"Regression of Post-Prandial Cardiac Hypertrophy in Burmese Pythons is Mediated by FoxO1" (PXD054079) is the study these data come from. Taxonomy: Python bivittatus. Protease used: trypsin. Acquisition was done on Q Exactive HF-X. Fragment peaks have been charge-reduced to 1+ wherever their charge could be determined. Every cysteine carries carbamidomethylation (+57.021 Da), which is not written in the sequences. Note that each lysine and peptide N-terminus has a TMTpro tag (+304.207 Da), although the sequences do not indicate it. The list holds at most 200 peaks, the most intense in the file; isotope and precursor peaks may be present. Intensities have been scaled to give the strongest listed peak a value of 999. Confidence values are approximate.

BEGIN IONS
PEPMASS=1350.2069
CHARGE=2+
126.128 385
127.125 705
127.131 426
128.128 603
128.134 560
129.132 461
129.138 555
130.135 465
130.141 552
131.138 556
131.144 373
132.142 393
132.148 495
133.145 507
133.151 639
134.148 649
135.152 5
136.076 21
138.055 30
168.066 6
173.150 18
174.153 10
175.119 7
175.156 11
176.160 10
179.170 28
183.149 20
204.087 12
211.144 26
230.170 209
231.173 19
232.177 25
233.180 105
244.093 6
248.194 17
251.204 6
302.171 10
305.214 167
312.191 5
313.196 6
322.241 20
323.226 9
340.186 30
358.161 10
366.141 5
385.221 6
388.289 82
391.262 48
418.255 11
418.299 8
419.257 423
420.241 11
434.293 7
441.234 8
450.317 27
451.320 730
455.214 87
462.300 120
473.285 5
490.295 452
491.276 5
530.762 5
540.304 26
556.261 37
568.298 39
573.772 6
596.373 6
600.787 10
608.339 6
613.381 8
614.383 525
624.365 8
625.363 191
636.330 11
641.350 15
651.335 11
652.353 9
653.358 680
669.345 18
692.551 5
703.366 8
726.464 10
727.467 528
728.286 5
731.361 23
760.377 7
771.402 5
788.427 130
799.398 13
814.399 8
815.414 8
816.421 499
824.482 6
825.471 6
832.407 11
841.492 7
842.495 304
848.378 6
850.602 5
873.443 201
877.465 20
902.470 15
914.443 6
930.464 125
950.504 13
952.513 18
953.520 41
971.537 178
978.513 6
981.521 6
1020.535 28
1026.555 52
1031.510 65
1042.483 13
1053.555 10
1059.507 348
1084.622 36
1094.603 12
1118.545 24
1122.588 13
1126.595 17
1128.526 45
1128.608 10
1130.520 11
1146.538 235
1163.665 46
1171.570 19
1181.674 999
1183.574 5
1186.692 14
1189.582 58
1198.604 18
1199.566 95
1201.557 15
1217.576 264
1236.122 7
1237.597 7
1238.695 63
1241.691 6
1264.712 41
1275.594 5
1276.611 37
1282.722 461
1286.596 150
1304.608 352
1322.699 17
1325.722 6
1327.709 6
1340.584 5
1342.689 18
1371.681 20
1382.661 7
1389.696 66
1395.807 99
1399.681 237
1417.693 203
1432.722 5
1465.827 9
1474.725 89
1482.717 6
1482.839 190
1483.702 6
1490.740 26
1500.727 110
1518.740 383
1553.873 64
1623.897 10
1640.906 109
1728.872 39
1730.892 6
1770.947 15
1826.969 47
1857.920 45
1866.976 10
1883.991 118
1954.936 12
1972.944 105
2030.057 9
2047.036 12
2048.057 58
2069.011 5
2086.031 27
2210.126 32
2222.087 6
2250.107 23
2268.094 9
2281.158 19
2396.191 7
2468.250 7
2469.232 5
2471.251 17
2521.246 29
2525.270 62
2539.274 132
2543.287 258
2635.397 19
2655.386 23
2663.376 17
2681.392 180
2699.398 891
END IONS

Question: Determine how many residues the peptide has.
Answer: A total of 19 residues.

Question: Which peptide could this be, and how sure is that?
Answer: NAYYGGESASITPLEDLYK
Chance of being right: 0.99
Other candidates: -

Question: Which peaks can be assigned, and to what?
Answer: y7 1181.674; parent 2699.398; y1 451.320; reporter 127.125; b3 653.358; reporter 134.148; reporter 133.151; reporter 128.128; reporter 128.134; reporter 131.138; reporter 129.138; reporter 130.141; y3 727.467; y2 614.383; reporter 133.145; b4 816.421; reporter 132.148; reporter 130.135; y8 1282.722; reporter 129.132; b2 490.295; reporter 127.131; b1 419.257; reporter 132.142; reporter 126.128; b12 1518.740; reporter 131.144; b10 1304.608; b7 1059.507; y4 842.495; b9 1217.576; b11-H2O 1399.681; b8 1146.538; b11 1417.693; b5 873.443; a3 625.363; y10 1482.839; y5 971.537; cleaved tag 305.214; b10-H2O 1286.596; a4 788.427; b6 930.464; a2 462.300; y15 1883.991; b12-H2O 1500.727; y12 1640.906; b16 1972.944; y9 1395.807; b9-H2O 1199.566; internal PLED 455.214; a11 1389.696; a7 1031.510; y11 1553.873; a9 1189.582; a1 391.262; y14 1826.969; y7-H2O 1163.665; b8-H2O 1128.526; b15 1857.920; y5-H2O 953.520; y8-H2O 1264.712; b14 1728.872; internal PLEDL 568.298; a10 1276.611; y6 1084.622; y17 2210.126; internal PLE 340.186; b17 2086.031; a12 1490.740; internal PL 211.144; a8 1118.545; internal PLEDLY 731.361; immonium Y 136.076; internal PL-CO 183.149; y18 2281.158; a6 902.470; b7-NH3 1042.483; b4-NH3 799.398; b16-H2O 1954.936; b3-NH3 636.330; internal SIT 302.171; internal LED 358.161; y15-NH3 1866.976; internal TPLE 441.234; y1-NH3 434.293; internal GGE 244.093; y4-NH3 825.471; y4-H2O 824.482; y2-H2O 596.373; reporter 135.152; b17-NH3 2069.011; internal ITP 312.191

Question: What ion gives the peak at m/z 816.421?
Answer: Assignment for m/z 816.421: b4, i.e. the first 4 residues (NAYY), charge 1+.

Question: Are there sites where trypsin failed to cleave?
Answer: Count: 0.

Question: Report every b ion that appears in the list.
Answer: b1, b2, b3, b4, b5, b6, b7, b8, b9, b10, b11, b12, b14, b15, b16 and b17.